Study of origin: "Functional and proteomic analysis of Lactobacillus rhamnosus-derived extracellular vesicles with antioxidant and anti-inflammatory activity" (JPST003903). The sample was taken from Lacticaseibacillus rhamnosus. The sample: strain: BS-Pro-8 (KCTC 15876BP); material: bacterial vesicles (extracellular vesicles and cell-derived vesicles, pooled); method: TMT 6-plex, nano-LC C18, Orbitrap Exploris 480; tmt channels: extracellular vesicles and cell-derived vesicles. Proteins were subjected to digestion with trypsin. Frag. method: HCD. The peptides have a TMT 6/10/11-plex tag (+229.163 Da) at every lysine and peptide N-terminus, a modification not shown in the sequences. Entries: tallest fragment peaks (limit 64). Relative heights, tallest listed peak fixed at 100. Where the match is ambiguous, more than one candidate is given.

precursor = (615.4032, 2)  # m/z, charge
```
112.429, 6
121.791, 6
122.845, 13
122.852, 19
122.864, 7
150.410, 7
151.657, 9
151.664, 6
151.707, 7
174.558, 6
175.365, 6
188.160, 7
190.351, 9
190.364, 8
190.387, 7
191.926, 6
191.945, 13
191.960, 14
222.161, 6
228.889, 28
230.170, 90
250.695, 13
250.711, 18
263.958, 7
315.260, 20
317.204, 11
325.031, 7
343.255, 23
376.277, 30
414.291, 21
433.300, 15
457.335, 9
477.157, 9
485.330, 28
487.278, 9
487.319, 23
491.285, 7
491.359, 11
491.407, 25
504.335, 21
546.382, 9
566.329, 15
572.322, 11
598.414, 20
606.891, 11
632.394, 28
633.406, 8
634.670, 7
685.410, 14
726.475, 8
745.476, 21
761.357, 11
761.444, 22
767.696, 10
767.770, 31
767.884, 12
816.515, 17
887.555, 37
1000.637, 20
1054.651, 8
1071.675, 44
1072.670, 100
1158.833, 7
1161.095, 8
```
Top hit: LAALQQK, probability 99%
Chemical formula: C50[13C]8H102N12[15N]2O14
Mass error: +0.8 ppm
Matched intensity: 36%
Backbone bonds with an ion: 6 of 6
Order not fixed by the main ion series: none
Marked peaks: 230.170 is cleaved tag; 887.555 is y6; 376.277 is y1; 632.394 is y3; 485.330 is b3; 343.255 is b1; 414.291 is b2; 504.335 is y2; 745.476 is y4; 598.414 is b4; 315.260 is a1; 816.515 is y5; 606.891 is parent-NH3^2; 457.335 is a3; 726.475 is b5